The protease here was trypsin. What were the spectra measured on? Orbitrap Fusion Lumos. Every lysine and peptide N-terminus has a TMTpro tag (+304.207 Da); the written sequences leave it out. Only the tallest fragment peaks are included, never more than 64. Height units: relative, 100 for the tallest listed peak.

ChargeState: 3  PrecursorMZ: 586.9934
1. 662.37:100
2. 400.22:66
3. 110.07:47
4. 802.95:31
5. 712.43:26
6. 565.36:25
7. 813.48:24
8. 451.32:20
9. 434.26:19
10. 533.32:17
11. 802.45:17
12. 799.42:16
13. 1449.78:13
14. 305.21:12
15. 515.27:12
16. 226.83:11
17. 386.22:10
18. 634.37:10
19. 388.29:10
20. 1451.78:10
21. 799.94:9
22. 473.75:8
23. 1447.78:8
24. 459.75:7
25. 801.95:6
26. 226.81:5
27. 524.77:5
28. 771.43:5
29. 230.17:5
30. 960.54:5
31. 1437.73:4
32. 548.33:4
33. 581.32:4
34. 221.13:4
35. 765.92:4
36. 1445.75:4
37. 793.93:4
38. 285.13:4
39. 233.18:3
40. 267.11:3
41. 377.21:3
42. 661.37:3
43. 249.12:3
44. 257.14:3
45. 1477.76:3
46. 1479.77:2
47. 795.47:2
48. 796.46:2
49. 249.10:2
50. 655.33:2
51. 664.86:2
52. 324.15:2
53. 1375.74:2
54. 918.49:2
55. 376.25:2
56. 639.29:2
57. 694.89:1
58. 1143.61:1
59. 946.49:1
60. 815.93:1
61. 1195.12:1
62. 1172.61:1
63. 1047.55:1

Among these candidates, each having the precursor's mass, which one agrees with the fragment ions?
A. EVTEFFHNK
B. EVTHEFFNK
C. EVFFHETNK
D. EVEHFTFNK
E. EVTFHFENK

The answer is D. Matched b and y ion counts: 5 for A, 9 for B, 5 for C, 12 for D and 7 for E.

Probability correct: 0.99
Ion assignments: y1 (451.32), y2 (565.36), y3 (712.43), y4 (813.48), y5 (960.54), b1 (434.26), b2 (533.32), b3 (662.37), b4 (799.42), b4 2+ (400.22), b5 (946.49), b5 2+ (473.75), y2-NH3 (548.33), y4-H2O (795.47), y4-NH3 (796.46), b6-H2O 2+ (515.27), a3 (634.37), a4 (771.43), a5 (918.49), precursor-NH3 3+ (581.32), int. FT-CO (221.13), int. EH-H2O (249.10), int. FT (249.12), int. HF-CO (257.14), int. EH (267.11), int. HF (285.13), imm. H (110.07), cleaved tag (305.21)